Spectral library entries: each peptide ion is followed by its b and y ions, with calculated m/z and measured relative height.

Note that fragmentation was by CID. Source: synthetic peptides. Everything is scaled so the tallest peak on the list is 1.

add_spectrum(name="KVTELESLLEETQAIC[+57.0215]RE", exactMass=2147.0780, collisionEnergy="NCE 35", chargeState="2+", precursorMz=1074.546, peaks=[(304.162,0.01,"y2"),(329.218,0.01,"b3"),(458.261,0.02,"b4"),(464.192,0.23,"y3"),(507.298,0.01,"b9++"),(568.256,0.01,"y9++"),(571.345,0.07,"b5"),(577.276,0.20,"y4"),(624.798,0.01,"y10++"),(636.340,0.01,"b11++"),(648.313,0.30,"y5"),(681.340,0.01,"y11++"),(700.388,0.16,"b6"),(776.372,0.21,"y6"),(786.412,0.03,"b14++"),(787.420,0.09,"b7"),(789.377,0.01,"y13++"),(845.919,0.02,"y14++"),(877.420,0.53,"y7"),(900.504,0.35,"b8"),(910.441,0.02,"y15++"),(922.969,0.01,"b16++"),(1001.020,0.31,"b17++"),(1006.462,0.62,"y8"),(1010.499,0.07,"y17++"),(1013.588,0.45,"b9"),(1135.505,0.92,"y9"),(1142.630,0.29,"b10"),(1248.589,1.00,"y10"),(1271.673,0.24,"b11"),(1361.673,0.27,"y11"),(1372.721,0.12,"b12"),(1448.705,0.66,"y12"),(1500.779,0.16,"b13"),(1571.816,0.14,"b14"),(1577.748,0.35,"y13"),(1684.900,0.24,"b15"),(1690.832,0.18,"y14"),(1819.874,0.05,"y15"),(1844.931,0.03,"b16"),(1920.922,0.09,"y16")])

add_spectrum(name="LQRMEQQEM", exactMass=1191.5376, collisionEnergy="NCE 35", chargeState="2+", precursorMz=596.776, peaks=[(242.150,0.05,"b2"),(265.149,0.02,"b4++"),(279.101,0.09,"y2"),(393.700,0.03,"b6++"),(398.251,0.16,"b3"),(407.159,0.10,"y3"),(457.729,0.17,"b7++"),(476.205,0.01,"y7++"),(522.251,1.00,"b8++"),(529.292,0.08,"b4"),(535.218,0.08,"y4"),(540.234,0.06,"y8++"),(658.334,0.23,"b5"),(664.261,0.01,"y5"),(786.393,0.30,"b6"),(795.301,0.07,"y6"),(914.451,0.32,"b7"),(951.402,0.12,"y7"),(1043.494,0.06,"b8"),(1079.461,0.01,"y8")])

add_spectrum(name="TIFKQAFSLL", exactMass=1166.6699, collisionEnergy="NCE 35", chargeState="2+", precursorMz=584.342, peaks=[(215.139,0.30,"b2"),(245.186,0.14,"y2"),(332.218,0.16,"y3"),(362.207,0.07,"b3"),(418.737,0.01,"b7++"),(462.253,0.13,"b8++"),(477.276,0.15,"y8++"),(479.286,0.28,"y4"),(490.302,0.04,"b4"),(518.795,0.49,"b9++"),(533.818,0.01,"y9++"),(550.324,0.03,"y5"),(618.361,0.04,"b5"),(678.382,0.05,"y6"),(689.398,0.35,"b6"),(806.477,0.11,"y7"),(836.466,0.46,"b7"),(923.499,0.32,"b8"),(953.545,1.00,"y8"),(1036.583,0.11,"b9"),(1066.630,0.01,"y9")])

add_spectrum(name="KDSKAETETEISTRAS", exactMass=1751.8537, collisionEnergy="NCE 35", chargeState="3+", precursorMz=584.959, peaks=[(167.098,0.01,"y3++"),(177.087,0.01,"y2"),(230.132,0.01,"b4++"),(244.129,0.03,"b2"),(261.138,0.01,"y5++"),(317.680,0.02,"y6++"),(330.172,0.02,"b6++"),(331.161,0.02,"b3"),(333.188,0.05,"y3"),(382.201,0.02,"y7++"),(432.725,0.02,"y8++"),(434.236,0.19,"y4"),(445.217,0.05,"b8++"),(459.256,0.04,"b4"),(495.741,0.13,"b9++"),(497.246,0.15,"y9++"),(521.268,1.00,"y5"),(530.293,0.05,"b5"),(560.262,0.33,"b10++"),(612.291,0.04,"y11++"),(616.804,0.31,"b11++"),(634.352,0.50,"y6"),(659.336,0.08,"b6"),(660.320,0.14,"b12++"),(710.844,0.04,"b13++"),(711.857,0.06,"y13++"),(755.373,0.15,"y14++"),(760.384,0.10,"b7"),(763.394,0.24,"y7"),(788.894,0.13,"b14++"),(812.887,0.39,"y15++"),(824.413,0.34,"b15++"),(864.442,0.12,"y8"),(889.426,0.08,"b8"),(990.474,0.03,"b9"),(993.485,0.01,"y9"),(1094.532,0.01,"y10"),(1119.516,0.03,"b10"),(1223.575,0.01,"y11"),(1232.600,0.01,"b11"),(1294.612,0.01,"y12"),(1319.633,0.01,"b12"),(1420.680,0.01,"b13"),(1422.707,0.01,"y13")])

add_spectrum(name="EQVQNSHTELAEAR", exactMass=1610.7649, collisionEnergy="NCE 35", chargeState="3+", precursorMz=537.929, peaks=[(175.119,0.05,"y1"),(246.156,0.14,"y2"),(258.108,0.06,"b2"),(280.164,0.08,"y5++"),(344.685,0.01,"y6++"),(357.177,0.04,"b3"),(375.199,0.20,"y3"),(395.209,0.04,"y7++"),(412.188,0.04,"b7++"),(446.236,0.30,"y4"),(462.712,0.02,"b8++"),(463.738,0.08,"y8++"),(485.235,0.02,"b4"),(507.254,0.39,"y9++"),(527.233,0.17,"b9++"),(559.320,0.21,"y5"),(564.276,1.00,"y10++"),(583.775,0.01,"b10++"),(619.294,0.42,"b11++"),(628.305,0.79,"y11++"),(677.839,0.60,"y12++"),(683.815,0.07,"b12++"),(686.310,0.02,"b6"),(688.362,0.03,"y6"),(719.334,0.40,"b13++"),(789.410,0.03,"y7"),(1013.501,0.01,"y9"),(1053.460,0.01,"b9")])